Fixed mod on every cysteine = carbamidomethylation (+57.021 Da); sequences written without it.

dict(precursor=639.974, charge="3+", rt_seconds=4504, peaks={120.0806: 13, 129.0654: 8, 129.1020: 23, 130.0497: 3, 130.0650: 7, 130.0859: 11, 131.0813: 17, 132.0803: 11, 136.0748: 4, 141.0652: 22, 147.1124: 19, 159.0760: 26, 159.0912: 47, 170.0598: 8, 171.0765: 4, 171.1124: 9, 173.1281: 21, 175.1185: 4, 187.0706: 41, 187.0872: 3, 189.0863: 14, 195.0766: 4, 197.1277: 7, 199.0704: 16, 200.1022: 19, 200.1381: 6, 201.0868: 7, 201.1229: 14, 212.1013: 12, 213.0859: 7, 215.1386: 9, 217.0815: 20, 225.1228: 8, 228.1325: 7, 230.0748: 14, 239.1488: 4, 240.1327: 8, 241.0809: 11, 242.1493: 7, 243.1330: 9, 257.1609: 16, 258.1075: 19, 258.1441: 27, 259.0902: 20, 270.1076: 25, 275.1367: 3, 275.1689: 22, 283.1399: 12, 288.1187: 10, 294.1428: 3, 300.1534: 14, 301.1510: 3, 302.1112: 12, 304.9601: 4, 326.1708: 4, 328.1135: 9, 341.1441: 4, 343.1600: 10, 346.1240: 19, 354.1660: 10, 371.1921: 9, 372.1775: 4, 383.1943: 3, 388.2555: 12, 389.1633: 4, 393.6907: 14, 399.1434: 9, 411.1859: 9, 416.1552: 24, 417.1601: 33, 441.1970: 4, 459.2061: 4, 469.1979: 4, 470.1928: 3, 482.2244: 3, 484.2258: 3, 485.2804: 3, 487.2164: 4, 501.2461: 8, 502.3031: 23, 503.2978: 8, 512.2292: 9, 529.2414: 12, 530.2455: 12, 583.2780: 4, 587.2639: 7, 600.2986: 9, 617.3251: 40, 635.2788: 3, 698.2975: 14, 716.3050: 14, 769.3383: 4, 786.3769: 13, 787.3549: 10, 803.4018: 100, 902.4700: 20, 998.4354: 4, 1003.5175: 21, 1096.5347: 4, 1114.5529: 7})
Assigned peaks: y1 +K at 147.1124; y2 +Q at 275.1689; y3 +L at 388.2555; y4 +N at 502.3031; y5 +D at 617.3251; y6 +W at 803.4018; y7 +V at 902.4700; y8 +T at 1003.5175; b2 +AS at 159.0760; b3 +E at 288.1187; b4 +E at 417.1601; b5 +L at 530.2455; b6 +G at 587.2639; b7 +E at 716.3050; b8 +A at 787.3549; y1-H2O at 129.1020; y1-NH3 at 130.0859; y2-H2O at 257.1609; y2-NH3 at 258.1441; y5-NH3 at 600.2986; y6-NH3 at 786.3769; y6-NH3++ at 393.6907; y9-NH3 at 1114.5529; b2-H2O at 141.0652; b3-H2O at 270.1076; b4-H2O at 399.1434; b5-H2O at 512.2292; b7-H2O at 698.2975; b8-H2O at 769.3383; b10-H2O at 998.4354; a2 at 131.0813; a4 at 389.1633; internal LG at 171.1124; internal TV-CO at 173.1281; internal GE at 187.0706; internal SE-CO at 189.0863; internal SE-H2O at 199.0704; internal AQ at 200.1022; internal NL-CO at 200.1381; internal EA at 201.0868; internal TV at 201.1229; internal EL-CO at 215.1386; internal SE at 217.0815; internal EL-H2O at 225.1228; internal NL at 228.1325; internal DN at 230.0748; internal EE-H2O at 241.0809; internal LQ at 242.1493; internal EL at 243.1330; internal GEA at 258.1075; internal EE at 259.0902; internal AQT-H2O at 283.1399; internal ELG at 300.1534; internal AQT at 301.1510; internal WD at 302.1112; internal SEE-H2O at 328.1135; internal DNL at 343.1600; internal SEE at 346.1240; internal EEL-H2O at 354.1660; internal LGEA at 371.1921; internal EEL at 372.1775; internal WDN at 416.1552; internal SEEL at 459.2061; internal WDNL at 529.2414; immonium W at 159.0912
Possible sequences:
  ASEELGEAQTVWDNLQK | confident, 99%
Cleavages seen: 15 of 16 | Species: Mus musculus | Residues the ladder does not order: A1-S2

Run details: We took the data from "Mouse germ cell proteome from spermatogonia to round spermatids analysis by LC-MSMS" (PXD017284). Material from Mus musculus was analysed. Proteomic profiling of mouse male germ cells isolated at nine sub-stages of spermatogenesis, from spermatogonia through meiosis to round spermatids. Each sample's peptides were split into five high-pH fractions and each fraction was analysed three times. The sample: material: male germ cells; fraction: fraction 1. Proteolysis was carried out with trypsin. The measurements used Q Exactive HF as the mass spectrometer and HCD for fragmentation.